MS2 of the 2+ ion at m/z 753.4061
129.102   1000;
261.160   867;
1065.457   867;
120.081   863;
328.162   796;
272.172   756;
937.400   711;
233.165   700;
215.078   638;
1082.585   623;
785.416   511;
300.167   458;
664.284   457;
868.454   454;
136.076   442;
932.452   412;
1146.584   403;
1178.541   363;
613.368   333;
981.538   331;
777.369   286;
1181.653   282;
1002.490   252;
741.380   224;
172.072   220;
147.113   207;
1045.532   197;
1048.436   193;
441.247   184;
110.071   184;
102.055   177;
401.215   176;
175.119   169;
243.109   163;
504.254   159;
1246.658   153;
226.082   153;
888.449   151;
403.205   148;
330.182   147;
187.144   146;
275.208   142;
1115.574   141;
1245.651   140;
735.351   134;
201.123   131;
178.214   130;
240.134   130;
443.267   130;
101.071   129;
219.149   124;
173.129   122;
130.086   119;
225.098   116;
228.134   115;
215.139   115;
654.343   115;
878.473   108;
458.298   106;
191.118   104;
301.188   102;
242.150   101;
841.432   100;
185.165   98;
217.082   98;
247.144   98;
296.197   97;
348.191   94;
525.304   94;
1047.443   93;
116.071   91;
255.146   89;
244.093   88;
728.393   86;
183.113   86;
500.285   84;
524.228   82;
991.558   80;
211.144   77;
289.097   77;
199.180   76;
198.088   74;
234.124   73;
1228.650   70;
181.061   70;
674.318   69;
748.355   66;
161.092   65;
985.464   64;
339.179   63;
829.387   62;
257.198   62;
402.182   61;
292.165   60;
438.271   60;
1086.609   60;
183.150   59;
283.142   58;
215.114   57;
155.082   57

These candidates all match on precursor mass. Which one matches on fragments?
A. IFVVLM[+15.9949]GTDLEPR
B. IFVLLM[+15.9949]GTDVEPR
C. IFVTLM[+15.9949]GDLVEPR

IFVTLM[+15.9949]GDLVEPR, option C.

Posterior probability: 99%
Ions assigned: imm(E) = 102.055; imm(F) = 120.081; y1 = 175.119; a2 = 233.165; y2-NH3 = 255.146; b2 = 261.160; y2 = 272.172; internal-FVT-H2O = 330.182; internal-FVT = 348.191; y3 = 401.215; b4-H2O = 443.267; y4 = 500.285; y5 = 613.368; y6 = 728.393; y7 = 785.416; y8-CH4SO = 868.454; y8 = 932.452; y9-CH4SO = 981.538; y9 = 1045.532; y10-CH4SO = 1082.585; y10 = 1146.584; y11-CH4SO = 1181.653; y11 = 1245.651; y11 iso1 = 1246.658